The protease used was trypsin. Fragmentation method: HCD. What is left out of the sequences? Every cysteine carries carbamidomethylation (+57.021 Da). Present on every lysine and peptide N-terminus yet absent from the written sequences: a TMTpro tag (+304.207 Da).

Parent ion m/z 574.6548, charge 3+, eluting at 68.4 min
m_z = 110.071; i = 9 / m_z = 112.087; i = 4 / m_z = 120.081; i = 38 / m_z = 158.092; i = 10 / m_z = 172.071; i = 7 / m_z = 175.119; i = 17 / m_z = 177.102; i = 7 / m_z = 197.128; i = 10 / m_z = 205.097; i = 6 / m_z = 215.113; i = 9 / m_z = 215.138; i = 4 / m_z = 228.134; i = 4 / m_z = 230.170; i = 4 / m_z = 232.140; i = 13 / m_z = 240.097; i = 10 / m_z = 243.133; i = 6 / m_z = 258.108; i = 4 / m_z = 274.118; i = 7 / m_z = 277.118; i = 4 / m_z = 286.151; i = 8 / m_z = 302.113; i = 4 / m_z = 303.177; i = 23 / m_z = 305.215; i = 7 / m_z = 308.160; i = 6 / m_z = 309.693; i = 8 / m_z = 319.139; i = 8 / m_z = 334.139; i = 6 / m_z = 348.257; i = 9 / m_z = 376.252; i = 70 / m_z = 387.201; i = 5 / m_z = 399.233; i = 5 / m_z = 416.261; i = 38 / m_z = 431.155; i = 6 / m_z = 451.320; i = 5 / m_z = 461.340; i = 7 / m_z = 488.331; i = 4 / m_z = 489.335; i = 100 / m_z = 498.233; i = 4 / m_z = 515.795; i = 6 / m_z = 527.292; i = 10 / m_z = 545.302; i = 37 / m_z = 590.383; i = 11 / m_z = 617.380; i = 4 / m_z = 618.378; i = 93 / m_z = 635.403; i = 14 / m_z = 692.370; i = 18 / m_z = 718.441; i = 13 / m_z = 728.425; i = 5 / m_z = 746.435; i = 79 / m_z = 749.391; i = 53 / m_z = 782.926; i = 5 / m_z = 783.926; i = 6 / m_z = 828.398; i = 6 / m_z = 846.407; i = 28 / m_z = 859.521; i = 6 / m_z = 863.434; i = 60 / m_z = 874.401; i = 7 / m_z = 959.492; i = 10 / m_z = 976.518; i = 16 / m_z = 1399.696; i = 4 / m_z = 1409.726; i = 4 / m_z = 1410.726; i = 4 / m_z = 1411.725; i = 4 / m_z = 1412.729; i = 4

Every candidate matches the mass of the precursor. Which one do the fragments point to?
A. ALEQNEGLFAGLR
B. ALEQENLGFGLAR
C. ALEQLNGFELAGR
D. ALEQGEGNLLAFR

The answer is C, ALEQLNGFELAGR. Matching the b and y ions to the spectrum gives 7 for A, 7 for B, 14 for C and 6 for D.

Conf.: 99%
Peak labels:
112.09  immonium R-17
120.08  immonium F
158.09  y1-17
172.07  int NG
175.12  y1
177.10  int GF-28
205.10  int GF
215.11  y2-17
215.14  int LE-28
228.13  int LN
232.14  y2
240.10  int EQ-18
243.13  int LE
258.11  int EQ
277.12  int FE
286.15  y3-17
303.18  y3
305.22  cleaved tag
319.14  int NGF
334.14  int GFE
348.26  a1
376.25  b1
399.23  y4-17
416.26  y4
461.34  a2
489.34  b2
527.29  y5-18
545.30  y5
590.38  a3
618.38  b3
692.37  y6
718.44  a4
728.43  b4-18
746.44  b4
749.39  y7
846.41  y8-17
859.52  b5
863.43  y8
959.49  y9-17
976.52  y9